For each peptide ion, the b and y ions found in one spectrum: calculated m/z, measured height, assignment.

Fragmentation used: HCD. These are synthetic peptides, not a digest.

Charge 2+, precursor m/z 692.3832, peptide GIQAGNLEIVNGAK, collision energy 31
147.113 <130>[y1] 171.113 <490>[b2] 218.150 <60>[y2] 275.171 <240>[y3] 299.171 <999>[b3]
370.208 <190>[b4] 389.214 <689>[y4] 427.230 <50>[b5] 488.283 <659>[y5] 541.273 <30>[b6]
601.367 <559>[y6] 607.330 <40>[y12++] 654.357 <40>[b7] 730.409 <679>[y7] 783.400 <10>[b8]
843.493 <370>[y8] 957.536 <230>[y9] 1014.558 <839>[y10] 1085.595 <769>[y11] 1213.654 <90>[y12]

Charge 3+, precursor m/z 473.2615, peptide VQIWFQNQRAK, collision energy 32
147.113 <70>[y1] 218.150 <50>[y2] 228.134 <689>[b2] 308.680 <10>[y5++] 341.218 <60>[b3]
372.709 <80>[y6++] 374.251 <90>[y3] 446.243 <500>[y7++] 502.310 <130>[y4] 539.283 <889>[y8++]
595.825 <659>[y9++] 616.353 <480>[y5] 659.854 <130>[y10++] 744.411 <599>[y6] 891.480 <999>[y7]
1044.526 <20>[b8] 1077.559 <290>[y8]

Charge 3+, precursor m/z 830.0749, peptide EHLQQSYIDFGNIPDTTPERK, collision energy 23
267.109 <174>[b2] 303.214 <32>[y2] 362.175 <32>[b6++] 366.206 <48>[y6++] 380.193 <95>[b3]
472.246 <476>[y8++] 508.251 <48>[b4] 528.788 <48>[y9++] 529.309 <95>[y4] 557.762 <48>[b9++]
585.809 <16>[y10++] 614.320 <32>[y11++] 631.296 <32>[b10++] 636.310 <48>[b5] 659.807 <63>[b11++]
687.854 <143>[y12++] 716.828 <127>[b12++] 723.342 <32>[b6] 731.405 <63>[y6] 745.368 <32>[y13++]
773.370 <190>[b13++] 801.910 <48>[y14++] 821.897 <32>[b14++] 846.432 <32>[y7] 883.441 <32>[y15++]
886.405 <48>[b7] 926.957 <63>[y16++] 943.484 <999>[y8] 990.987 <95>[y17++] 999.489 <79>[b8]
1055.016 <143>[y18++] 1056.568 <32>[y9] 1111.558 <238>[y19++] 1114.516 <111>[b9] 1227.633 <32>[y11]
1261.585 <32>[b10] 1318.606 <32>[b11] 1432.649 <111>[b12] 1545.733 <79>[b13]

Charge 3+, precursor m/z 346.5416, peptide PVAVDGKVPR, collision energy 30
175.119 <400>[y1] 186.124 <240>[y3++] 197.128 <450>[b2] 268.166 <320>[b3] 272.172 <999>[y2]
278.682 <380>[y5++] 336.195 <230>[y6++] 371.240 <889>[y3] 385.730 <270>[y7++] 421.248 <340>[y8++]
470.782 <170>[y9++] 482.261 <80>[b5] 499.335 <130>[y4] 556.357 <599>[y5] 671.383 <819>[y6]
770.452 <270>[y7] 841.489 <70>[y8]

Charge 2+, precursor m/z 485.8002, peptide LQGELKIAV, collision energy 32
118.086 <589>[y1] 189.123 <474>[y2] 242.150 <999>[b2] 299.171 <141>[b3] 302.207 <77>[y3]
429.258 <192>[y8++] 430.302 <423>[y4] 543.386 <295>[y5] 669.393 <166>[b6] 672.429 <64>[y6]
729.451 <781>[y7] 782.477 <166>[b7] 853.514 <77>[b8] 857.509 <102>[y8]

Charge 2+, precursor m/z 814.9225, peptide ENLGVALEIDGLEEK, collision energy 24
147.113 <100>[y1] 244.093 <240>[b2] 276.155 <70>[y2] 357.177 <120>[b3] 414.198 <150>[b4]
513.267 <220>[b5] 518.282 <40>[y4] 575.304 <120>[y5] 584.304 <70>[b6] 690.330 <420>[y6]
693.380 <70>[y13++] 697.388 <70>[b7] 750.401 <40>[y14++] 803.415 <380>[y7] 826.430 <100>[b8]
932.457 <470>[y8] 1045.541 <519>[y9] 1116.578 <999>[y10] 1215.647 <160>[y11] 1272.668 <320>[y12]
1385.752 <100>[y13]

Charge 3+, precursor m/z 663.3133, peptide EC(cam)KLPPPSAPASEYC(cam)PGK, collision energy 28
147.113 <70>[y1] 204.134 <30>[y2] 290.081 <50>[b2] 301.187 <390>[y3] 314.660 <50>[b5++]
363.186 <110>[b6++] 411.713 <40>[b7++] 455.229 <60>[b8++] 461.218 <110>[y4] 490.747 <80>[b9++]
504.726 <999>[y9++] 531.260 <100>[b4] 539.273 <40>[b10++] 540.245 <90>[y10++] 574.792 <20>[b11++]
618.308 <30>[b12++] 624.281 <180>[y5] 628.312 <150>[b5] 632.287 <50>[y12++] 680.814 <130>[y13++]
725.365 <40>[b6] 729.340 <110>[y14++] 753.324 <110>[y6] 840.356 <500>[y7] 849.930 <20>[y16++]
909.450 <70>[b8] 911.393 <300>[y8] 980.487 <290>[b9] 1008.445 <859>[y9] 1079.483 <50>[y10]
1166.515 <100>[y11] 1263.567 <100>[y12]

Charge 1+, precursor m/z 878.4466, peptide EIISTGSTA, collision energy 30
191.103 <170>[y2] 243.134 <999>[b2] 356.218 <300>[b3] 436.204 <240>[y5] 523.236 <260>[y6]
544.298 <80>[b5] 636.320 <160>[y7]

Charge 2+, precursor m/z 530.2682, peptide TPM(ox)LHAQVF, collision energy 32
166.086 <649>[y1] 199.108 <110>[b2] 265.155 <290>[y2] 298.647 <80>[b5++] 334.165 <120>[b6++]
346.143 <40>[b3] 393.213 <30>[y3] 398.195 <999>[b7++] 447.729 <160>[b8++] 459.227 <50>[b4]
479.744 <170>[y8++] 596.286 <130>[b5] 601.309 <50>[y5] 667.323 <340>[b6] 714.393 <50>[y6]
795.382 <619>[b7] 861.429 <80>[y7] 894.450 <170>[b8] 958.482 <70>[y8]

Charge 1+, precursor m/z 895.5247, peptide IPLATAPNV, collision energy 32
211.144 <420>[b2] 232.129 <110>[y2] 324.228 <170>[b3] 329.182 <999>[y3] 395.265 <270>[b4]
400.219 <240>[y4] 496.313 <230>[b5] 501.267 <20>[y5] 567.350 <400>[b6] 572.304 <20>[y6]
778.446 <20>[b8] 782.441 <70>[y8]

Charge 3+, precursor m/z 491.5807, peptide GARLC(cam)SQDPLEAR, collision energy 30
129.066 <20>[b2] 175.119 <50>[y1] 246.156 <140>[y2] 279.644 <40>[b5++] 285.167 <60>[b3]
293.171 <380>[y5++] 323.160 <60>[b6++] 350.685 <20>[y6++] 375.199 <180>[y3] 387.190 <30>[b7++]
398.251 <70>[b4] 444.703 <50>[b8++] 488.283 <170>[y4] 558.282 <210>[b5] 585.336 <999>[y5]
645.314 <120>[b6] 700.362 <190>[y6] 773.372 <70>[b7] 828.421 <20>[y7] 888.399 <240>[b8]
915.453 <20>[y8]

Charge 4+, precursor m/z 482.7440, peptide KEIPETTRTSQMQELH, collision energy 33
156.077 <999>[y1] 258.145 <40>[b2] 269.161 <110>[y2] 371.229 <190>[b3] 398.203 <60>[y3]
468.282 <70>[b4] 526.262 <50>[y4] 572.304 <40>[b10++] 597.324 <40>[b5] 615.798 <20>[y10++]
636.333 <70>[b11++] 657.302 <40>[y5] 666.322 <30>[y11++]

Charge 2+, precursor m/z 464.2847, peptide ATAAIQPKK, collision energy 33
147.113 <210>[y1] 173.092 <350>[b2] 244.129 <140>[b3] 275.208 <110>[y2] 307.205 <30>[y5++]
315.166 <140>[b4] 342.724 <70>[y6++] 372.261 <999>[y3] 378.242 <120>[y7++] 428.250 <50>[b5]
428.766 <110>[y8++] 500.319 <140>[y4] 613.403 <290>[y5] 684.440 <589>[y6] 755.477 <849>[y7]
781.457 <20>[b8] 856.525 <60>[y8]